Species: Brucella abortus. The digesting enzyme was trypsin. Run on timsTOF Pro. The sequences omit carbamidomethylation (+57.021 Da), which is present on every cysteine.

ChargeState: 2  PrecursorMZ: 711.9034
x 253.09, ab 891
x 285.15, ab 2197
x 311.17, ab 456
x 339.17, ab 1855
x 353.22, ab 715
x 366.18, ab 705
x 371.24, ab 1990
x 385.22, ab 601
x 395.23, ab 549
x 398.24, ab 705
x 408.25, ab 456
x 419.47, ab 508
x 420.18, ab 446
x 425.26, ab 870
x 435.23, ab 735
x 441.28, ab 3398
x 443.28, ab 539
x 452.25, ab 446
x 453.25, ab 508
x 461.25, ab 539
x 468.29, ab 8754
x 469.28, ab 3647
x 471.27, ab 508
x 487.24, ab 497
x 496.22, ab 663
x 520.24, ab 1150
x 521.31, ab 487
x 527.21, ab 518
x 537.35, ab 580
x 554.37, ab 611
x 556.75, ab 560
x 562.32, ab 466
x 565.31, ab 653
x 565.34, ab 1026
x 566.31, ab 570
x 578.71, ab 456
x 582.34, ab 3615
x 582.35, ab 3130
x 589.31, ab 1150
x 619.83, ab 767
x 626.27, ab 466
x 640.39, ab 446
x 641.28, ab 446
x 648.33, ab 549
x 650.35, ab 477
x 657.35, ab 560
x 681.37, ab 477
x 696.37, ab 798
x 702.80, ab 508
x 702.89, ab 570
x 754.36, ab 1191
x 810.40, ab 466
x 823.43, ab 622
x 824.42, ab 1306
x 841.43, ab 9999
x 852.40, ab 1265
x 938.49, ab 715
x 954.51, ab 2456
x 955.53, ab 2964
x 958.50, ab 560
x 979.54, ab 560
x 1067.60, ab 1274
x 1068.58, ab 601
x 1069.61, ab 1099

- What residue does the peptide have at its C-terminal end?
  That is arginine (R).

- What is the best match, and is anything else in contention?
  ALGNLIQMNPPVR
Chance of being right: 0.99

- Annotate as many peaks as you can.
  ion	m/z
y7	841.43
y4	468.29
b5	469.28
y5	582.34
a5	441.28
b6	582.35
y8	954.51
int. LGN	285.15
y3	371.24
b4-NH3	339.17
b8-NH3	824.42
y9	1067.60
b6-NH3	565.34
y11++	619.83
int. LGNL	398.24
y5-NH3	565.31
a6	554.37
prec-H2O++	702.89
int. IQMN	487.24
b5-NH3	452.25